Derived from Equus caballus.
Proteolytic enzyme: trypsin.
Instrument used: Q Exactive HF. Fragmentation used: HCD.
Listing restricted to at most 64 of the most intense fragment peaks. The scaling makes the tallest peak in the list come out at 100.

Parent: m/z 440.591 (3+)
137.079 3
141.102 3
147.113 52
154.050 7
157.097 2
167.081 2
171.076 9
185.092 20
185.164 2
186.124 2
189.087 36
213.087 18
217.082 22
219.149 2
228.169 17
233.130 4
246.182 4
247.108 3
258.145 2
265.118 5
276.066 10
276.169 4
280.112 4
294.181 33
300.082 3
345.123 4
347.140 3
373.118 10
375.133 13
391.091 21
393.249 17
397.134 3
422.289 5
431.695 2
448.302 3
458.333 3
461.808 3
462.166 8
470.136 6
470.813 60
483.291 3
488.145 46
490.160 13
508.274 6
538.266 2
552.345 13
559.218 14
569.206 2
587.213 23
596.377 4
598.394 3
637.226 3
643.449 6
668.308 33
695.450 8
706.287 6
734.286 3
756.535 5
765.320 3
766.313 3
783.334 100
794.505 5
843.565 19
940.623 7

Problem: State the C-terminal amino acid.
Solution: Residue: lysine (K).

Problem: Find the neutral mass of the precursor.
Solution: Taking the proton mass 1.00728 off the m/z and then multiplying by 3 gives 1318.751 Da.

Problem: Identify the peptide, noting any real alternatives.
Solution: SEYPSIK[Carbamidomethyl]LVVK
Probability correct: 90%
Alternatives: none

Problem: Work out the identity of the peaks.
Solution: 147.113 (y(1)), 189.087 (a(2)), 217.082 (b(2)), 228.169 (y(2)-H2O), 246.182 (y(2)), 422.289 (y(7) 2+), 458.333 (y(4)), 461.808 (y(8)-H2O 2+), 470.813 (y(8) 2+), 483.291 (PSIK[Carbamidomethyl] internal), 552.345 (y(9) 2+), 596.377 (PSIK[Carbamidomethyl]L internal), 643.449 (y(5)), 695.450 (PSIK[Carbamidomethyl]LV internal), 756.535 (y(6)), 843.565 (y(7)), 940.623 (y(8))

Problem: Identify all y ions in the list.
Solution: y1, y2, y4, y5, y6, y7, y8 and y9.

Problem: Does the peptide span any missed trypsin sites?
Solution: Zero missed sites.